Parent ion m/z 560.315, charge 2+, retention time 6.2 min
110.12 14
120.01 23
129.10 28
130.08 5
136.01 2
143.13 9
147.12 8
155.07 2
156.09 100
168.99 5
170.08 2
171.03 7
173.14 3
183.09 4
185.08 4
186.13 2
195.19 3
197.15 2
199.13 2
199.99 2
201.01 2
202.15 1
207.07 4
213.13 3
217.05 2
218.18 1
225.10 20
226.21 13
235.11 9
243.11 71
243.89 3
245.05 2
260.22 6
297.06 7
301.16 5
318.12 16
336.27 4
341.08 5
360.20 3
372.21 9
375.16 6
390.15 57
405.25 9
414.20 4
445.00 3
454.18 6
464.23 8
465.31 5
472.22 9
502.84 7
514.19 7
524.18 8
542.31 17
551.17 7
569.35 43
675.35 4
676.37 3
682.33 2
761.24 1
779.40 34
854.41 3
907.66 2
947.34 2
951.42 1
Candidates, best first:
1. DPKPLPPPMK | 99%
Modifications: none
Formula: C52H86N12O13S
Calculated mass: 1118.6158 Da
Intensity explained: 32%
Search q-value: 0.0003
Precursor neutral mass: 1118.615 Da
Fragment annotation: 129.10 = y1-18, 147.12 = y1, 185.08 = a2, 195.19 = b2-18, 213.13 = b2, 341.08 = b3, 375.16 = y3, 390.15 = y7(2+), 472.22 = y4, 502.84 = y9(2+), 569.35 = y5, 682.33 = y6, 779.40 = y7, 907.66 = y8

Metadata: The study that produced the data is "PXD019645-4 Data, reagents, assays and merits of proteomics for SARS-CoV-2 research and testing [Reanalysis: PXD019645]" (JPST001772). For digestion, trypsin was used. Instrument | Orbitrap Fusion Lumos. MS2 resolution: low (0.5 m/z tolerance).